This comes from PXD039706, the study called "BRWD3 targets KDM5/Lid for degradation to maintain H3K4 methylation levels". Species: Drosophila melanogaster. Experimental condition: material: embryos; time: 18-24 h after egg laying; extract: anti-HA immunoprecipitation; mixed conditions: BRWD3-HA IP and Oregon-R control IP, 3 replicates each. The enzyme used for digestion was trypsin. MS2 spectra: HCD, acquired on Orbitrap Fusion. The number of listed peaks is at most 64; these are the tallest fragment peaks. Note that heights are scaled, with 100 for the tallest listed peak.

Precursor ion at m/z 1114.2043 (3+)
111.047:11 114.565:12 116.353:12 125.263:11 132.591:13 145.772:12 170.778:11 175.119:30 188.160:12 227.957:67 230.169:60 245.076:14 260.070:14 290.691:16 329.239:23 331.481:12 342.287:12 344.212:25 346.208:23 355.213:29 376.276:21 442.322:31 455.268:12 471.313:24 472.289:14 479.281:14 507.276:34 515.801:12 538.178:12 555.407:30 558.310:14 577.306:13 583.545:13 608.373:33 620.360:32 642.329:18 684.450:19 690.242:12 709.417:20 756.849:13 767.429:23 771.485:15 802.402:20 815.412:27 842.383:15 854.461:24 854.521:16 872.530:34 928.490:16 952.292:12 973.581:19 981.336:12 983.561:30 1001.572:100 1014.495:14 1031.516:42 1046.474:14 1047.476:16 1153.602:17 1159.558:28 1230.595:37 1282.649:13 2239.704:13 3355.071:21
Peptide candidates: {"(+229.16)-ALGHTISEDEDDNGLNSLALEDENSPTVR": "very strong"}
Modified residues: a TMT 6/10/11-plex tag on the N-terminus; Molecular formula: C135[13C]4H223N38[15N]O56; Intensity explained: 31%; Cleavages seen: 14 of 28; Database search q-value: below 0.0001; Residues the ladder does not order: A1-G3, I6-S7, E8-D9, N13-G14, L15-L18, E21-D22, E23-S25, P26-V28
Ion assignments:
175.119	y1
230.169	intact tag
346.208	b5-H2O^2
355.213	b5^2
455.268	b7^2
471.313	b3
472.289	y4
577.306	b9^2
608.373	b4
709.417	b5
756.849	b12^2
802.402	y7
842.383	b14^2
1046.474	y9
1047.476	y9 isotope
1153.602	b9
1159.558	y10
1230.595	y11
1282.649	b10